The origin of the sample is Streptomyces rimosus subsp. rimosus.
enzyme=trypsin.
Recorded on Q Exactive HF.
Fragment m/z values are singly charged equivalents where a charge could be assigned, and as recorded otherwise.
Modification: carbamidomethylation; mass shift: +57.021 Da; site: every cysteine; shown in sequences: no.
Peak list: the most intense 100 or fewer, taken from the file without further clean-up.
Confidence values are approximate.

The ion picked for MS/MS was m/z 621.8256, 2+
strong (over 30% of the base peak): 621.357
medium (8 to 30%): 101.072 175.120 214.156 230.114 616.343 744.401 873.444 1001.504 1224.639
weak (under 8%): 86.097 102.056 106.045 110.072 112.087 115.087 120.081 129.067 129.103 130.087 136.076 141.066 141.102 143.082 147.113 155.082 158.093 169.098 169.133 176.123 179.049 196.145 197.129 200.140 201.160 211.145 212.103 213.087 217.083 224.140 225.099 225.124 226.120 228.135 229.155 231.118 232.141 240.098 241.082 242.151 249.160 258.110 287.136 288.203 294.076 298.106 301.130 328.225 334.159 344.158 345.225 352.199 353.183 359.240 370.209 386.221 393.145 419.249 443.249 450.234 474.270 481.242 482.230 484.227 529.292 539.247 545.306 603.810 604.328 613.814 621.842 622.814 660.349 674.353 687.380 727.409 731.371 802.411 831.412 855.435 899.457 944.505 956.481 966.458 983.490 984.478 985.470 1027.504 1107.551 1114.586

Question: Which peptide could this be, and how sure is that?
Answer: QLQEGAAAEAVR [confident, 99%]

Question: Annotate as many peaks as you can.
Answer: 175.120 y(1); 345.225 y(3); 474.270 y(4); 545.306 y(5); 616.343 y(6); 687.380 y(7); 744.401 y(8); 873.444 y(9); 1001.504 y(10); 1114.586 y(11); 242.151 b(2); 370.209 b(3); 158.093 y(1)-17; 855.435 y(9)-18; 983.490 y(10)-18; 984.478 y(10)-17; 224.140 b(2)-18; 225.124 b(2)-17; 352.199 b(3)-18; 353.183 b(3)-17; 481.242 b(4)-18; 482.230 b(4)-17; 539.247 b(5)-17; 101.072 a(1); 214.156 a(2); 115.087 int(AA-28); 129.067 int(GA); 143.082 int(AA); 230.114 int(QE-28); 240.098 int(QE-18); 258.110 int(QE); 86.097 imm(L/I); 102.056 imm(E); 112.087 imm(R-17); 176.123 y(1) iso1

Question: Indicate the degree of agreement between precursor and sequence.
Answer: From the calculated m/z, 621.8255, an error of +0.2 ppm follows.